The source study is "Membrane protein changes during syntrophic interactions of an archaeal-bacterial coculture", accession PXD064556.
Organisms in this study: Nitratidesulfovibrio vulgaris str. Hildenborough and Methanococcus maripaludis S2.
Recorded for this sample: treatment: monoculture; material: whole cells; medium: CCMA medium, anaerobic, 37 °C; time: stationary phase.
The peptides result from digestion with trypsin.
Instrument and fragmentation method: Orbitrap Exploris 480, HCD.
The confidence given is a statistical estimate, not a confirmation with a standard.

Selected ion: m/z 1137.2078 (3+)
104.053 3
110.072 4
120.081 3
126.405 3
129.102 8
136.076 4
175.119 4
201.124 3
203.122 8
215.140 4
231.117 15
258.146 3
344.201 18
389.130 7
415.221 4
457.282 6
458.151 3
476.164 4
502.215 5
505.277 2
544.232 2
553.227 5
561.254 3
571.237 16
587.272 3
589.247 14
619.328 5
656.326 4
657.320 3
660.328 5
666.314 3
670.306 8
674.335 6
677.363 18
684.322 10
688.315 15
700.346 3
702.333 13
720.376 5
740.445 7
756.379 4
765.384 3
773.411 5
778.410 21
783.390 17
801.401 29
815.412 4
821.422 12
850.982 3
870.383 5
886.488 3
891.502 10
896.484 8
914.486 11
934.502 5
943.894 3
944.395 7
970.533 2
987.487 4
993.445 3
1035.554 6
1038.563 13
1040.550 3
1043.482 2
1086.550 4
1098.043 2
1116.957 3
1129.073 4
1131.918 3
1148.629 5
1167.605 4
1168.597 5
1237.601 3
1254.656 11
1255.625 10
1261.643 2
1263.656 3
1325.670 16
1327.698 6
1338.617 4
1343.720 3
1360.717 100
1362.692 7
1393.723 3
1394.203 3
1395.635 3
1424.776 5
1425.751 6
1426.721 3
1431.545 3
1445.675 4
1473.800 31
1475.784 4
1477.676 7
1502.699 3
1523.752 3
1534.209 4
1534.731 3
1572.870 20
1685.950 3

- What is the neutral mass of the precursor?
  In daltons, 3408.602, from (m/z − 1.00728) × 3.

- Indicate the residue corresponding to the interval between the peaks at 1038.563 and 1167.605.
  The distance between the peaks is 129.042, which fits the residue mass of glutamate (E), 129.043.

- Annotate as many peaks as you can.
  y1+ at 175.119, y5+ at 677.363, y6+ at 778.410, y7+ at 891.502, y8+ at 1038.563, y9+ at 1167.605, y11+ at 1325.670, y24++ at 1395.635, b2+ at 231.117, b3+ at 344.201, b4+ at 457.282, b15++ at 870.383, b16++ at 943.894, y5-NH3+ at 660.328, y10-NH3+ at 1237.601, a2+ at 203.122, int VAS at 258.146, imm M at 104.053, imm F at 120.081, imm Y at 136.076

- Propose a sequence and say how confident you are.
  MVLLYDSDDREGETDM[Oxidation]VVASEFITPEYIR
Confidence: 0.99
Probably mixed in: ITGDDSIVLPDLTITTNMVQK (2+, m/z 1137.61): b2+ at 215.140, b5+ at 502.215, b6+ at 589.247, y5+ at 619.328, b7+ at 702.333, y6+ at 720.376, b8+ at 801.401, y7+ at 821.422, b9+ at 914.486, y8+ at 934.502, y9+ at 1035.554, y10+ at 1148.629, y11+ at 1263.656, y12+ at 1360.717, y13+ at 1473.800, y14+ at 1572.870, y15+ at 1685.950